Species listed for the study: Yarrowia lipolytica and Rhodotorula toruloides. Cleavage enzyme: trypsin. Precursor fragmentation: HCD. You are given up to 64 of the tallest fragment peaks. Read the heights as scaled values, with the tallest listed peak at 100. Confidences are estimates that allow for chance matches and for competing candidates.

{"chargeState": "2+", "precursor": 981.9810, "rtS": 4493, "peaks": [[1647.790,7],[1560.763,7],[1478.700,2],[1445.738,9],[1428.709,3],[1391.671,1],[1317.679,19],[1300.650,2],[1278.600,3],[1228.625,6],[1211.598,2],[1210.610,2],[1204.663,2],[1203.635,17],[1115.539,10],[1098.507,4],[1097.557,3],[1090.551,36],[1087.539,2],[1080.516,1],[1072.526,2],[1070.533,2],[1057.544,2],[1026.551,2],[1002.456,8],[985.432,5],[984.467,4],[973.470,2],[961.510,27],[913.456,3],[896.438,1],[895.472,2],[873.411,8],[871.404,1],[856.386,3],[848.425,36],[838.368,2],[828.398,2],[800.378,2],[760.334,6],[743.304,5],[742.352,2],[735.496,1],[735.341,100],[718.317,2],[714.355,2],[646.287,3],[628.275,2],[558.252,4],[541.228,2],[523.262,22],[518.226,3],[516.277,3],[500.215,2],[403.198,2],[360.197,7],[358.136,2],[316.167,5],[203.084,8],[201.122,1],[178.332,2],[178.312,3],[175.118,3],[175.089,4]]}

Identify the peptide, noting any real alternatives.
MALSDQNLELLPDYGQR, 99%

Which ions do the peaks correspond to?
* 175.118 = y1 +R
* 360.197 = y3 +GQ
* 523.262 = y4 +Y
* 735.341 = y6 +PD
* 848.425 = y7 +L
* 961.510 = y8 +L
* 1090.551 = y9 +E
* 1203.635 = y10 +L
* 1317.679 = y11 +N
* 1445.738 = y12 +Q
* 1560.763 = y13 +D
* 1647.790 = y14 +S
* 203.084 = b2 +MA
* 316.167 = b3 +L
* 403.198 = b4 +S
* 518.226 = b5 +D
* 646.287 = b6 +Q
* 760.334 = b7 +N
* 873.411 = b8 +L
* 1002.456 = b9 +E
* 1115.539 = b10 +L
* 1228.625 = b11 +L
* 718.317 = y6-NH3
* 1300.650 = y11-NH3
* 1428.709 = y12-NH3
* 500.215 = b5-H2O
* 628.275 = b6-H2O
* 743.304 = b7-NH3
* 856.386 = b8-NH3
* 985.432 = b9-NH3
* 1098.507 = b10-NH3
* 1210.610 = b11-H2O
* 1211.598 = b11-NH3
* 175.089 = a2
* 1087.539 = a10
* 973.470 = precursor-NH3++
* 201.122 = int. LS
* 358.136 = int. DQN
Likely also present: TLDGVSIGNSLFDEPGSQK [z=2] - y5 516.277, b11 1057.544, y12 1278.600, y13 1391.671, y14 1478.700